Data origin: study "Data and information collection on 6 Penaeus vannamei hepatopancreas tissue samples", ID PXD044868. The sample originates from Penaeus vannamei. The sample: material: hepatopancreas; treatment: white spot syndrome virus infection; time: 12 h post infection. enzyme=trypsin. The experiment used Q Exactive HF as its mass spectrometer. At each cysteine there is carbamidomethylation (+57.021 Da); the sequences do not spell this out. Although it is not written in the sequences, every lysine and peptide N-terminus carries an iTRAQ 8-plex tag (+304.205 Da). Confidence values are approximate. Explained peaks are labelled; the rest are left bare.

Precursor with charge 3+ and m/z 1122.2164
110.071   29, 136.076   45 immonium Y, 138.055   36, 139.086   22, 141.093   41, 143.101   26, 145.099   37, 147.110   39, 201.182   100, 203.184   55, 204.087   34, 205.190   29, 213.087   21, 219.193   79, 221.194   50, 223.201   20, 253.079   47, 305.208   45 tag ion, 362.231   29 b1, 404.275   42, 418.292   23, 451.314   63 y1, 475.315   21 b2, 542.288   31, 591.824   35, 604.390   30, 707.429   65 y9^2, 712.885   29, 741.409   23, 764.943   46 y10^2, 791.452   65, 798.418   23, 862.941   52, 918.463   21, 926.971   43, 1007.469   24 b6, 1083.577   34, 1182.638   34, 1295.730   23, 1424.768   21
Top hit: GLNCEECEDFYNDLPWRPAIEK selected as M+1 - about even, 55%; else GLNCEECEDFYN[Deamidated]DLPWRPAIEK - less likely, 10%
Observed mass: 3363.627 Da (M+1 peak)